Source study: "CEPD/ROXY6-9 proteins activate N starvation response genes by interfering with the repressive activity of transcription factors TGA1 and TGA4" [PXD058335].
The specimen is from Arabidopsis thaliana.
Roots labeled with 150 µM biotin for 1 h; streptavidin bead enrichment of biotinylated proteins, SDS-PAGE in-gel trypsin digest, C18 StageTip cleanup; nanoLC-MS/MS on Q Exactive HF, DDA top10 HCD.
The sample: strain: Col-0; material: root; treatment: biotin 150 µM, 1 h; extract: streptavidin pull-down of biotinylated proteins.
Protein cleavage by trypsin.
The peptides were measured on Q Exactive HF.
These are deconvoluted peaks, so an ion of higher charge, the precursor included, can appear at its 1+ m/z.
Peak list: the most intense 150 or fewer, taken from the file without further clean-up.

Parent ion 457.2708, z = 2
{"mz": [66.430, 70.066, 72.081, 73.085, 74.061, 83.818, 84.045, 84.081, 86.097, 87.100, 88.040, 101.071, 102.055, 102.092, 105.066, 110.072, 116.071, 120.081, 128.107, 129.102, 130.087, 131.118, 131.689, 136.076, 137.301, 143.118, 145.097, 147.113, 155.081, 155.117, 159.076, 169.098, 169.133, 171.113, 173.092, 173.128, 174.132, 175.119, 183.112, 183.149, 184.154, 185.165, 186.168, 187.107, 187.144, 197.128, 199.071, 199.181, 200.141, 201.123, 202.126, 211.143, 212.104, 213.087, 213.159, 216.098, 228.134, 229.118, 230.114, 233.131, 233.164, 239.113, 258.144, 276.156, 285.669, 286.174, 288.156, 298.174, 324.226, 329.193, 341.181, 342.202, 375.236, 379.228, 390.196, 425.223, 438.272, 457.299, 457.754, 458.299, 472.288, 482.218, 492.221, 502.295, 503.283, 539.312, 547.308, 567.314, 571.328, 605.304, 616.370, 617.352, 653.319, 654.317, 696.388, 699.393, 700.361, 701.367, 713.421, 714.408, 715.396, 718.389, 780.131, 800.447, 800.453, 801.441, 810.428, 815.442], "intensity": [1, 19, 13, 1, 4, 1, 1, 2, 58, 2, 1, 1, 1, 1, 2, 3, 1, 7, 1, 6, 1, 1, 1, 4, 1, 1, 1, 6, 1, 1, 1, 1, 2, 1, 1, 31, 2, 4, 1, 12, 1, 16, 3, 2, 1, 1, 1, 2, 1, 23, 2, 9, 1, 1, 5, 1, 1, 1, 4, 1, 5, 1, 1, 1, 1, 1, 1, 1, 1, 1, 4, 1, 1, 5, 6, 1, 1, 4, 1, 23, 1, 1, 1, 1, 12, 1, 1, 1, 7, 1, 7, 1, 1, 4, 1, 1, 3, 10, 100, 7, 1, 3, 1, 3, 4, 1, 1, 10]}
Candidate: ISPLINEK (99%)
Mods: none | Theoretical neutral mass: 912.5280 Da | Mass error: -1.1 ppm | Cleavages seen: 7 of 7 | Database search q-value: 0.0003 | Observed mass: 912.527 Da
Peaks accounted for: 70.066 (imm P), 84.045 (imm E-H2O), 84.081 (imm K-NH3), 86.097 (imm L/I), 87.100 (imm L/I iso1), 102.055 (imm E), 129.102 (y1-H2O), 130.087 (y1-NH3), 147.113 (y1), 173.128 (a2), 174.132 (a2 iso1), 183.112 (b2-H2O), 183.149 (int PL-CO), 184.154 (int PL-CO iso1), 200.141 (int IN-CO), 201.123 (b2), 202.126 (b2 iso1), 211.143 (int PL), 228.134 (int IN), 258.144 (y2-H2O), 276.156 (y2), 298.174 (b3), 390.196 (y3), 438.272 (int PLIN), 503.283 (y4), 567.314 (int PLINE), 616.370 (y5), 696.388 (y6-NH3), 713.421 (y6), 800.453 (y7)